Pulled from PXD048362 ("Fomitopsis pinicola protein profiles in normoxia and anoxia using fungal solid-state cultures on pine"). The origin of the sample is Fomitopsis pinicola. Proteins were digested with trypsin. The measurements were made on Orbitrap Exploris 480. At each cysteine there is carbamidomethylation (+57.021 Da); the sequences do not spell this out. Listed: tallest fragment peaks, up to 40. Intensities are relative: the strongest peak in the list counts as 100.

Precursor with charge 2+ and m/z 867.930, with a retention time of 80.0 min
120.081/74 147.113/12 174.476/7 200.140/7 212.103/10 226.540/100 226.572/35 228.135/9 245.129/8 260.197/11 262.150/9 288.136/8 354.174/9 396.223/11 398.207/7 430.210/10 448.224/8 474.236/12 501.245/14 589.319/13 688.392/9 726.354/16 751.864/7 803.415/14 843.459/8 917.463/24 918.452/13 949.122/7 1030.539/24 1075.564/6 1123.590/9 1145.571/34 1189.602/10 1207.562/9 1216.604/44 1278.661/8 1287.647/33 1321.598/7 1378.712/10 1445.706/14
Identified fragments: 147.113 is y1 +K, 260.197 is y2 +L, 589.319 is y5 +EEA, 688.392 is y6 +V, 803.415 is y7 +D, 917.463 is y8 +N, 1030.539 is y9 +L, 1145.571 is y10 +D, 1216.604 is y11 +A, 1287.647 is y12 +A, 1445.706 is y14 +GT, 448.224 is b5, 430.210 is b5-H2O, 501.245 is b6-H2O, 262.150 is a3, 200.140 is int. LN-CO, 228.135 is int. LN, 120.081 is F immonium
Assignment: AAFGTAADLNDVEEALK (99%)
Modified residues: none | Formula: C75H119N19O28 | Explained intensity: 53% | Cleavages seen: 11 of 16 | Protein: alanine--glyoxylate transaminase (FOMPIDRAFT_1023472, S8E8E7)